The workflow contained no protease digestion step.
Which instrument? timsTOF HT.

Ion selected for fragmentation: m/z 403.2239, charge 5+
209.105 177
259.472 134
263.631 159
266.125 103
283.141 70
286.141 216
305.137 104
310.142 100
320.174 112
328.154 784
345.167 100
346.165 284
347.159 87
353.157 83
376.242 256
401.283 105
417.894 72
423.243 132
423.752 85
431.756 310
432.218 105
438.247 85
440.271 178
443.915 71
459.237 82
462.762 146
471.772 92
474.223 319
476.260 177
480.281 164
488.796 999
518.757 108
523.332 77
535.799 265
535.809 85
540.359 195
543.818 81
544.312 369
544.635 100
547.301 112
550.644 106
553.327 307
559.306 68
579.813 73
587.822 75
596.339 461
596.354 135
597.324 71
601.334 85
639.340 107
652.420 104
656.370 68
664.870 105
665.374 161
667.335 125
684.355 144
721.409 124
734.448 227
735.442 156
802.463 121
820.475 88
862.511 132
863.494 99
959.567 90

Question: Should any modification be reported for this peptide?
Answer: No, none.

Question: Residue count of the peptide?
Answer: Its length is 17 residues.

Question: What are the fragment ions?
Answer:
y3+	401.283
y6++	376.242
y7++	440.271
y8++	488.796
y10++	596.339
y11++	664.870
y12++	721.409
b2+	209.105
b3+	346.165
b4+	474.223
b5++	286.141
b6+	684.355
b9++	518.757
y4-NH3+	540.359
y6-NH3+	734.448
y7-NH3+	862.511
y7-NH3++	431.756
y8-NH3+	959.567
y8-NH3++	480.281
y9-NH3++	544.312
y10-NH3++	587.822
b3-H2O+	328.154
b6-NH3+	667.335
internal-HQ	266.125
internal-PQG	283.141
internal-HSQ	353.157
internal-HQPL	476.260
y11++ isotope	665.374

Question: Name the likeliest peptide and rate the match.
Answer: HAHQPLHSQPQGHRLLR, 99%

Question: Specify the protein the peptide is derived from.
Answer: Pleckstrin homology-like domain family A member 1 (Phlda1, Q62392), residues 383 to 399.

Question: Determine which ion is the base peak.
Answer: m/z 488.796 is due to y8++, that is, the last 8 residues (PQGHRLLR), charge 2+.